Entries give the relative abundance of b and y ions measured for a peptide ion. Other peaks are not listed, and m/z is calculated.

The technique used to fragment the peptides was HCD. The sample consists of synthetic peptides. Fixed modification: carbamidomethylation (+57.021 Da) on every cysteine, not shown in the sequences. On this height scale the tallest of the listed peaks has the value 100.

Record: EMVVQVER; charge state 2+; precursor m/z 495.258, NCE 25
175.119 (8) y1
261.090 (31) b2
266.148 (3) y4(2+)
304.162 (18) y2
315.682 (18) y5(2+)
360.159 (12) b3
365.216 (11) y6(2+)
403.230 (38) y3
430.737 (2) y7(2+)
459.227 (2) b4
531.289 (100) y4
630.357 (86) y5
729.425 (55) y6
860.466 (2) y7

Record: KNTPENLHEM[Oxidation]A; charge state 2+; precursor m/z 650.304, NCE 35
237.090 (38) y2
243.145 (44) b2
344.193 (53) b3
366.133 (24) y3
467.741 (27) b8(2+)
478.711 (18) y8(2+)
503.192 (56) y4
532.262 (44) b9(2+)
570.288 (12) b5
605.780 (33) b10(2+)
616.276 (11) y5
730.319 (12) y6
797.415 (21) b7
859.361 (8) y7
934.474 (26) b8
956.414 (100) y8
1057.462 (27) y9
1063.517 (11) b9
1171.505 (21) y10

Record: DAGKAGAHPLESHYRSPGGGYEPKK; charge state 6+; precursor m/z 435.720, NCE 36
147.113 (79) y1
186.634 (85) y3(2+)
187.071 (30) b2
222.127 (3) y5(3+)
244.093 (5) b3
251.155 (2) y4(2+)
275.208 (39) y2
332.687 (3) y5(2+)
354.675 (15) b8(2+)
361.198 (5) y6(2+)
372.261 (100) y3
389.708 (6) y7(2+)
418.219 (3) y8(2+)
443.225 (6) b5
446.898 (5) y12(3+)
459.743 (5) b10(2+)
466.745 (6) y9(2+)
492.585 (9) y13(3+)
500.246 (3) b6
501.303 (11) y4
510.261 (3) y10(2+)
521.595 (11) y14(3+)
524.265 (8) b11(2+)
564.609 (5) y15(3+)
567.781 (3) b12(2+)
571.283 (18) b7
588.312 (6) y11(2+)
592.292 (11) b17(3+)
602.304 (12) y16(3+)
611.299 (17) b18(3+)
630.306 (9) b19(3+)
634.655 (14) y17(3+)
649.314 (20) b20(3+)
664.366 (5) y5
669.844 (12) y12(2+)
680.341 (8) y18(3+)
708.342 (15) b8
717.842 (3) b14(2+)
721.388 (3) y6
738.373 (6) y13(2+)
778.409 (3) y7
781.889 (5) y14(2+)
835.431 (5) y8
846.410 (6) y15(2+)
902.952 (3) y16(2+)
916.445 (3) b18(2+)
951.479 (3) y17(2+)

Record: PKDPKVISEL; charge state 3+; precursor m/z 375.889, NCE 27
132.102 (100) y1
226.155 (37) b2
283.668 (2) b5(2+)
333.203 (7) b6(2+)
341.182 (66) b3
348.177 (2) y3
389.745 (18) b7(2+)
393.242 (8) y7(2+)
433.261 (25) b8(2+)
497.782 (38) b9(2+)
566.330 (6) b5
665.398 (13) b6
688.424 (2) y6
778.482 (7) b7
865.514 (2) b8

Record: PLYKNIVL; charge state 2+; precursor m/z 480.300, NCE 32
132.102 (43) y1
211.144 (74) b2
231.170 (33) y2
308.676 (8) b5(2+)
365.218 (34) b6(2+)
374.207 (26) b3
414.753 (10) b7(2+)
458.297 (2) y4
502.302 (27) b4
586.392 (11) y5
616.345 (60) b5
729.429 (100) b6
749.456 (22) y6
828.498 (20) b7
862.540 (8) y7

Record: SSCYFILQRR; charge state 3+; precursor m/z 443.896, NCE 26
175.071 (10) b2
175.119 (7) y1
286.685 (2) y4(2+)
335.102 (2) b3
343.227 (3) y5(2+)
416.761 (21) y6(2+)
498.293 (64) y7(2+)
578.308 (100) y8(2+)
621.824 (35) y9(2+)

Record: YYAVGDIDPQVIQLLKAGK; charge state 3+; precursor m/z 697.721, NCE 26
204.134 (3) y2
275.171 (4) y3
327.134 (45) b2
398.171 (41) b3
403.266 (4) y4
497.239 (6) b4
516.350 (3) y5
597.882 (28) y11(2+)
629.434 (3) y6
655.396 (7) y12(2+)
711.938 (10) y13(2+)
757.493 (4) y7
769.451 (10) y14(2+)
797.962 (87) y15(2+)
847.496 (49) y16(2+)
870.577 (7) y8
883.015 (100) y17(2+)
897.399 (1) b8
964.546 (8) y18(2+)
1194.757 (15) y11
1309.784 (4) y12

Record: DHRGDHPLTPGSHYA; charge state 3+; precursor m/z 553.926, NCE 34
253.093 (4) b2
253.118 (34) y2
291.125 (2) b5(2+)
316.145 (10) y6(2+)
359.654 (35) b6(2+)
390.177 (17) y3
408.181 (24) b7(2+)
409.194 (2) b3
464.723 (27) b8(2+)
466.216 (20) b4
471.738 (16) y9(2+)
477.209 (4) y4
515.247 (35) b9(2+)
534.231 (5) y5
581.243 (42) b5
592.284 (12) b11(2+)
631.283 (70) y6
635.800 (23) b12(2+)
704.329 (15) b13(2+)
718.302 (100) b6
732.331 (35) y7
845.415 (6) y8
928.438 (6) b8
942.468 (5) y9
1029.486 (5) b9